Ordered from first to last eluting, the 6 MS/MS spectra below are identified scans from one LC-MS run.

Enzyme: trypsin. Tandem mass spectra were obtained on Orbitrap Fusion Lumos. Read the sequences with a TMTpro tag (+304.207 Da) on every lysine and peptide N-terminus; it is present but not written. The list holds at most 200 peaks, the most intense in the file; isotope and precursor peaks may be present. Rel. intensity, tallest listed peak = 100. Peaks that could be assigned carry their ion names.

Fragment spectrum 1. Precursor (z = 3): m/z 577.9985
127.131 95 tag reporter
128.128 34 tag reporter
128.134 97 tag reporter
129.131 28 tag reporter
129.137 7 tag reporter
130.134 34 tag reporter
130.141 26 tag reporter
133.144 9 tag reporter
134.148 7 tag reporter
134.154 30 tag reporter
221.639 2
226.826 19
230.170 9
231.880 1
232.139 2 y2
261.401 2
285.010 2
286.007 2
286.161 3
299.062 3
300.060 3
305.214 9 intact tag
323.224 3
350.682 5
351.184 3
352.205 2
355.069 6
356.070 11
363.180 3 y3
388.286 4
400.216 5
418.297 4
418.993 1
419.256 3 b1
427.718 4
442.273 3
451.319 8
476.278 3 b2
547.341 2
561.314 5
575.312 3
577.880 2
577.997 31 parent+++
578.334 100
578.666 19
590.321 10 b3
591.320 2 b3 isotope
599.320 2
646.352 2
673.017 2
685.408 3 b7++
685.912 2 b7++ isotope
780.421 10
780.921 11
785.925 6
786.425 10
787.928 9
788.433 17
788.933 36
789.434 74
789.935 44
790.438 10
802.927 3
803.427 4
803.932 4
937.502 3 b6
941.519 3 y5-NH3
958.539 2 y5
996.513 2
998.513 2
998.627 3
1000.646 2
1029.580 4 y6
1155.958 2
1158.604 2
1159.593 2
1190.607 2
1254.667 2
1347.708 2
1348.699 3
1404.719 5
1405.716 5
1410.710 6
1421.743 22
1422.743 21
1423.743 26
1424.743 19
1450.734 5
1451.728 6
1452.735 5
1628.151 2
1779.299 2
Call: NGNLAYKMGR, 0.90
Formula: C63[13C]14H128N18[15N]4O20S
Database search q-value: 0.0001
Order not shown by the fragments: G9-R10

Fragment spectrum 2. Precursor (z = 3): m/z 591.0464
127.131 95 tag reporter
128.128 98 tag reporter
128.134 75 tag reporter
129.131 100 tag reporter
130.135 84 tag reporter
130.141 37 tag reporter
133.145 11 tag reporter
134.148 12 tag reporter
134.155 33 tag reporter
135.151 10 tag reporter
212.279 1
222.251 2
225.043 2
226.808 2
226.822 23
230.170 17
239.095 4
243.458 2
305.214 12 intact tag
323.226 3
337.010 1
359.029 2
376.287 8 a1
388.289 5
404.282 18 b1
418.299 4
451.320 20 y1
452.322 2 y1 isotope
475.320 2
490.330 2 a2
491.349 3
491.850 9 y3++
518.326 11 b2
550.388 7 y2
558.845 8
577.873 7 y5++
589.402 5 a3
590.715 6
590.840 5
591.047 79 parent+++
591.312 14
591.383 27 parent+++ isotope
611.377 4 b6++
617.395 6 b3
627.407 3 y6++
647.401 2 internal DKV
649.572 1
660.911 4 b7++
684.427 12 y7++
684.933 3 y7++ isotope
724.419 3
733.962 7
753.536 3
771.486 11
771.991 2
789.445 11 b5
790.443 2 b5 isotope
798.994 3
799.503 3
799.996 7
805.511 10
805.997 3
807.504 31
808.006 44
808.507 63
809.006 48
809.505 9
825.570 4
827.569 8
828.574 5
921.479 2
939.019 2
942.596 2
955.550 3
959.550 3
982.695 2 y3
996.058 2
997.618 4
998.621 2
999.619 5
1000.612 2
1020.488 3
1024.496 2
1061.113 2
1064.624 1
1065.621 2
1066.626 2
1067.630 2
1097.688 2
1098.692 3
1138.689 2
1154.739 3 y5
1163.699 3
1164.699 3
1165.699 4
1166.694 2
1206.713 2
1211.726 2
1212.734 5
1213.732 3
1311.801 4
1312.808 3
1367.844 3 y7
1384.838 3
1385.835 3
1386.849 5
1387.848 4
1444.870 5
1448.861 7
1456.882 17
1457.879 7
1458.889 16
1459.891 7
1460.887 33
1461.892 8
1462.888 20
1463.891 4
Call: VNVGDKVK, 0.99
Formula: C61[13C]21H142N14[15N]6O21
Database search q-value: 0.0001
Order not shown by the fragments: G4-D5

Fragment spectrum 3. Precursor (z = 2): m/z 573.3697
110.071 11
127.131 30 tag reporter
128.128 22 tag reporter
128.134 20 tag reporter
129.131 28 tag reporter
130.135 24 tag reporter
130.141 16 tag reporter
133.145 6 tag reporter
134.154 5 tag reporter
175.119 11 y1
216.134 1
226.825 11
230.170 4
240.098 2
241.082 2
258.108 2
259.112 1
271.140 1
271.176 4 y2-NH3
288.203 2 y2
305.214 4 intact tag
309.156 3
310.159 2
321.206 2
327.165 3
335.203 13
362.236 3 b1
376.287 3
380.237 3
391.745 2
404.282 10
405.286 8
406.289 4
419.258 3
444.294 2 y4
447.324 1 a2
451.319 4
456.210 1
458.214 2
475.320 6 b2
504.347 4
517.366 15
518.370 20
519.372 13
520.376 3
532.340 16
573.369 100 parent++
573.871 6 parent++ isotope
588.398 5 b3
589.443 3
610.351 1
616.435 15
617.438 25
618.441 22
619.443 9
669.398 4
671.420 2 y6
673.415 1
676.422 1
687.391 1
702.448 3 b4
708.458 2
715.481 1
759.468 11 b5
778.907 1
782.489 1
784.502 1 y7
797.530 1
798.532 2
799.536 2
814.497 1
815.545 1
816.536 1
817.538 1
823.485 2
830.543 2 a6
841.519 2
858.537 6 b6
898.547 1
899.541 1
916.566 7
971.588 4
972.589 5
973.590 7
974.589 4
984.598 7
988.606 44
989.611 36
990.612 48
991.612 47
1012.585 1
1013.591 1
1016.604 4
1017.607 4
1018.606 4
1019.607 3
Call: GLINGVLR, 0.90
Formula: C45[13C]7H93N13[15N]2O13
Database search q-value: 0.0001
Order not shown by the fragments: none

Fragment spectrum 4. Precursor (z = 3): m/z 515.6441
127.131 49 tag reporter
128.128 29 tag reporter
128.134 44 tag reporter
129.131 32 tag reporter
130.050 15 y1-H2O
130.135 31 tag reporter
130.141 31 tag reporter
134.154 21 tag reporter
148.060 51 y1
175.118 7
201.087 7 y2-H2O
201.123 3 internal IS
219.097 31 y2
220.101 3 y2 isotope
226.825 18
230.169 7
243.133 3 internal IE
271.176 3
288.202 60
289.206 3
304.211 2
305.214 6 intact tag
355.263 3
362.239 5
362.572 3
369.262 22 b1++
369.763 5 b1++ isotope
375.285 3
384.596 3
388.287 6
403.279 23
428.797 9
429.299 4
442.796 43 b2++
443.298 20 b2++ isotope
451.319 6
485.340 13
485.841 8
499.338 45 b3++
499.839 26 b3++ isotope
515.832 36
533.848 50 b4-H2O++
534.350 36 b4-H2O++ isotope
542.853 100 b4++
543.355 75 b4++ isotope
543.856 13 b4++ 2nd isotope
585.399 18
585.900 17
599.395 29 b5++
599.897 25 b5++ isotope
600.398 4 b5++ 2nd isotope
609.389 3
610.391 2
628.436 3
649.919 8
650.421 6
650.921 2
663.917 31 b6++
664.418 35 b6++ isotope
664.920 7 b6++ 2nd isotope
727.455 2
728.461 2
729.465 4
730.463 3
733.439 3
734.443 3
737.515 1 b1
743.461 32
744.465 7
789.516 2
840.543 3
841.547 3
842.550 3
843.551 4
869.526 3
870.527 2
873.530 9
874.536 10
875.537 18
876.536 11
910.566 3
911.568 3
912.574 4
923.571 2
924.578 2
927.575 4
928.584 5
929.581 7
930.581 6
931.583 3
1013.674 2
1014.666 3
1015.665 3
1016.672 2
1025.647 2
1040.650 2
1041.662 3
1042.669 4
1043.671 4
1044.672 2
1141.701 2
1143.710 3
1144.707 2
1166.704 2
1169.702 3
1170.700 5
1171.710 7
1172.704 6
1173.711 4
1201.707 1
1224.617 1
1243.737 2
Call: KFISIEAE, 0.99
Formula: C59[13C]14H119N11[15N]4O20
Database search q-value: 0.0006
Order not shown by the fragments: none

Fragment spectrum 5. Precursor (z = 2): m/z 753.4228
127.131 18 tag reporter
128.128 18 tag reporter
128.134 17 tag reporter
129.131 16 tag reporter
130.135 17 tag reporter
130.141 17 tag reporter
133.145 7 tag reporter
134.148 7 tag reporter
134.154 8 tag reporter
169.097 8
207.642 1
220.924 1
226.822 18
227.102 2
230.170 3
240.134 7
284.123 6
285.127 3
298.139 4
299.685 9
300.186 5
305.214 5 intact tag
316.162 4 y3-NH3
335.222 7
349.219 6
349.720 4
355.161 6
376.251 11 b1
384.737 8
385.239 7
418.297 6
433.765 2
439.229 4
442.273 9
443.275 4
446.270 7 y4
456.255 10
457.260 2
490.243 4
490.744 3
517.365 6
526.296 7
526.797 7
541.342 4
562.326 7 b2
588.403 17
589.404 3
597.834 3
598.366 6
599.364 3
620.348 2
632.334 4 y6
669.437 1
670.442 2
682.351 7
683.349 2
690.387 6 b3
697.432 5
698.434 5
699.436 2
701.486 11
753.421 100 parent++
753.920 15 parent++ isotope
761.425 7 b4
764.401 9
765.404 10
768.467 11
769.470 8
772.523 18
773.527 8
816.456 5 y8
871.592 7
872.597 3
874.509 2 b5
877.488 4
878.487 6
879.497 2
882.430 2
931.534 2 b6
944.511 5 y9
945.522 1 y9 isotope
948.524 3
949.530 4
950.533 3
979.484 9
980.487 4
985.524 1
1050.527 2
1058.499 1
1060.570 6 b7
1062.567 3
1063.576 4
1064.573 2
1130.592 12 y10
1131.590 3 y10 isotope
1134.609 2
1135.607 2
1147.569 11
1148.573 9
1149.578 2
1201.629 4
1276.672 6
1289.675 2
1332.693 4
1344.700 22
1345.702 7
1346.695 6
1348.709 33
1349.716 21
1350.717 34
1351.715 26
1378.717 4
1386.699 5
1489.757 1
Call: AWQALGEITGR, 0.99
Formula: C61[13C]7H109N17[15N]2O19
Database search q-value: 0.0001
Order not shown by the fragments: I8-R11
Probably co-isolated: LVALAVPAAPAPEAPEPPSR [z=3] - y4 456.255, b2 517.365, b3 588.403, y6 682.351, b4 701.486, b5 772.523, b6 871.592, y8 882.430, y9 979.484, y11 1147.569, y14 1386.699

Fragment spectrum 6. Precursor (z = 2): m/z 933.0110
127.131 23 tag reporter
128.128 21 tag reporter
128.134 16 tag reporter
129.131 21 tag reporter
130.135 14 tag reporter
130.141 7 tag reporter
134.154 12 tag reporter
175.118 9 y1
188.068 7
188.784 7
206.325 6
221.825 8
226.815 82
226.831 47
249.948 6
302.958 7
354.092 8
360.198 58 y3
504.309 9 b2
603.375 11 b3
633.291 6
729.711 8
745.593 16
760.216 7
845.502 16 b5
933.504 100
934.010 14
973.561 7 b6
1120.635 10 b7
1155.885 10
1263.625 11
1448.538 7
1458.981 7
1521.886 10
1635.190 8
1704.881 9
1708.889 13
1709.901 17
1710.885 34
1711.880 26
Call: QAVLEQFLGTNGQR, 0.99
Formula: C75[13C]7H134N22[15N]2O25
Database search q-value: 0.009
Order not shown by the fragments: Q1-A2, L4-E5, L8-N11, G12-Q13